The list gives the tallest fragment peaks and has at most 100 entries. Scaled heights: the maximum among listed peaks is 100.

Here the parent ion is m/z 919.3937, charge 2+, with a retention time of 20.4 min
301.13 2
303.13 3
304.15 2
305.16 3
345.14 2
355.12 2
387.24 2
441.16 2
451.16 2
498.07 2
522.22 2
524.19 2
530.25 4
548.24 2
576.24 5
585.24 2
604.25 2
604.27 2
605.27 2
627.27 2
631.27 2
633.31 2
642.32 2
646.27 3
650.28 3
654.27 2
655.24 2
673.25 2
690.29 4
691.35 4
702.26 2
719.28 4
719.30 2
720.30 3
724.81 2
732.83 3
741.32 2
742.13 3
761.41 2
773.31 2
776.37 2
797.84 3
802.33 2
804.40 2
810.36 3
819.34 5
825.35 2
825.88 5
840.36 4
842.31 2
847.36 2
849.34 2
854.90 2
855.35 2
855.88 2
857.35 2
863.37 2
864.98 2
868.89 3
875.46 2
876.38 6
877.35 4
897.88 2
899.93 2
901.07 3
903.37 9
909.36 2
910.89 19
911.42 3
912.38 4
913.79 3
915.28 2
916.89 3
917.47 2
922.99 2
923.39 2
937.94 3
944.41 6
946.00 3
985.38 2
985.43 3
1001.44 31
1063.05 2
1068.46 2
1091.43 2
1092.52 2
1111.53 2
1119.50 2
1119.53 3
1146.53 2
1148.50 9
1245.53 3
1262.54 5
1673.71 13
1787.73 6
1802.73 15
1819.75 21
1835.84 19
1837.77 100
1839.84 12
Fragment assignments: 303.13 b4 | 548.24 a6 | 576.24 b6 | 604.27 y5 | 673.25 b7-NH3 | 690.29 b7 | 702.26 y6-NH3 | 719.30 y6 | 724.81 y12++ | 819.34 b8-H2O | 825.35 y15++ | 847.36 y7 | 876.38 b9-H2O | 877.35 b9-NH3 | 910.89 precursor-NH3++ | 944.41 y8 | 1001.44 y9 | 1119.50 b11 | 1148.50 y10 | 1245.53 y11-NH3 | 1262.54 y11 | 1837.77 precursor
Best candidate: STGGSWNFGPQDNNDNK - 0.99
Chemical formula: C76H108N24O30; Calculated mass: 1836.7663 Da; Precursor mass error: +3.6 ppm; Intensity explained: 46%; Bonds covered: 10 of 16; Stretches of unproven order: S1-T2, N13-K17

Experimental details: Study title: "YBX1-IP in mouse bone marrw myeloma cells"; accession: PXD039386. Sample from Mus musculus. Sample conditions: material: bone marrow myeloma cells; treatment: immunoprecipitation with anti-YBX1 antibody; extract: YBX1 immunoprecipitate, in-gel trypsin digest. Digestion enzyme: trypsin. Spectra from Q Exactive HF, fragmentation method CID.